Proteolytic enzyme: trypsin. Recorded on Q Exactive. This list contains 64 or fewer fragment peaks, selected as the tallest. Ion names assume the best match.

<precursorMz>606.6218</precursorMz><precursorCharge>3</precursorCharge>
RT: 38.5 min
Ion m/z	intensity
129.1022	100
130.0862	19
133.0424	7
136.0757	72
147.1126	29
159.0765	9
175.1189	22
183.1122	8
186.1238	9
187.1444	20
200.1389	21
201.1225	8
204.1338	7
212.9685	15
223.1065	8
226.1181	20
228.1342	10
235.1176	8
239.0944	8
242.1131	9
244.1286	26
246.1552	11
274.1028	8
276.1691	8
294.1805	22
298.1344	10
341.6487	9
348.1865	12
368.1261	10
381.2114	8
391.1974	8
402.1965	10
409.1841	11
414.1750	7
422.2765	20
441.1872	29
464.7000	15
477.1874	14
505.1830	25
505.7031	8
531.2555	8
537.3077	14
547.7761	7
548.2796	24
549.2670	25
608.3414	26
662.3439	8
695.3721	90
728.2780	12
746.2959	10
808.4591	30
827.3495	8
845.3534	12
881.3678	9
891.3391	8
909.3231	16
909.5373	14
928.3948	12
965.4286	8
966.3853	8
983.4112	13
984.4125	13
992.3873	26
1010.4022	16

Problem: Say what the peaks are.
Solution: [(147.11, "y1"), (294.18, "y2"), (422.28, "y3"), (537.31, "y4"), (608.34, "y5"), (695.37, "y6"), (348.19, "y6 2+"), (808.46, "y7"), (368.13, "b3"), (505.18, "b4"), (746.30, "b7"), (1010.40, "b9"), (505.70, "b9 2+"), (129.10, "y1-H2O"), (130.09, "y1-NH3"), (276.17, "y2-H2O"), (441.19, "b4-CH4SO"), (728.28, "b7-H2O"), (845.35, "b8-CH4SO"), (891.34, "b8-H2O"), (992.39, "b9-H2O"), (477.19, "a4"), (159.08, "internal-SA"), (183.11, "internal-LS-H2O"), (201.12, "internal-LS"), (235.12, "internal-HP"), (242.11, "internal-PGS"), (244.13, "internal-DK"), (274.10, "internal-SAD"), (391.20, "internal-DKF"), (402.20, "internal-SADK"), (136.08, "immonium Y")]

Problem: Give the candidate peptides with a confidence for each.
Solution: M(+15.99)GYHPGSYTLSADKFK (99%)

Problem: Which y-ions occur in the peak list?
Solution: y1, y2, y3, y4, y5, y6 and y7.

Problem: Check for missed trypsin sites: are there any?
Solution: 1, on the C-terminal side of K14.